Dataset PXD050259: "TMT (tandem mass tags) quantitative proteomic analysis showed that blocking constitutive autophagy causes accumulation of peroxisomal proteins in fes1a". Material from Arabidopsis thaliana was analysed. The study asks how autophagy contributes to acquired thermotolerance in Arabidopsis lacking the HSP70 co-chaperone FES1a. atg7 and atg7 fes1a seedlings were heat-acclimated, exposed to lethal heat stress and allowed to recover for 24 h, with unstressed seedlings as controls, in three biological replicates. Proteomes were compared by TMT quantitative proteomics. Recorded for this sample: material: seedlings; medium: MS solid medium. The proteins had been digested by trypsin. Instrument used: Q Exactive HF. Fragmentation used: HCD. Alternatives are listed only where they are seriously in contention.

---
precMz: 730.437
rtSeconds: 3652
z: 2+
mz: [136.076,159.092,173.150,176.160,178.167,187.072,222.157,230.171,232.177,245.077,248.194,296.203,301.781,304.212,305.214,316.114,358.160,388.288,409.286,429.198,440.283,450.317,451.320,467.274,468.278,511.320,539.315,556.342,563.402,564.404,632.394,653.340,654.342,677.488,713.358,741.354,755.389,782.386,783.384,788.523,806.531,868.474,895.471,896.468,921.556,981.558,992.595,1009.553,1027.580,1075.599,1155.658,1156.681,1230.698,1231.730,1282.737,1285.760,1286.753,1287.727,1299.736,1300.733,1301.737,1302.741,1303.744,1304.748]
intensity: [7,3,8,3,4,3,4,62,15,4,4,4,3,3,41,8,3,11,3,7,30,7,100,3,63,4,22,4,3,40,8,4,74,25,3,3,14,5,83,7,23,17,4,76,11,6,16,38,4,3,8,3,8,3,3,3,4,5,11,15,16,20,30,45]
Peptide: (tmtpro)-YADELIK(tmtpro)
ID confidence: 80%
Next best: (tmtpro)-YADEILK(tmtpro) [20%]
Peak labels under the best match: 136.08 immonium Y; 187.07 int. AD; 245.08 int. DE; 305.21 whole tag; 316.11 int. ADE; 358.16 int. DEL; 429.20 int. ADEL; 440.28 a1; 451.32 y1; 468.28 b1; 511.32 a2; 539.32 b2; 564.40 y2; 654.34 b3; 677.49 y3; 755.39 a4; 783.38 b4; 788.52 y4-H2O; 806.53 y4; 868.47 a5; 896.47 b5; 921.56 y5; 981.56 a6; 992.60 y6; 1009.55 b6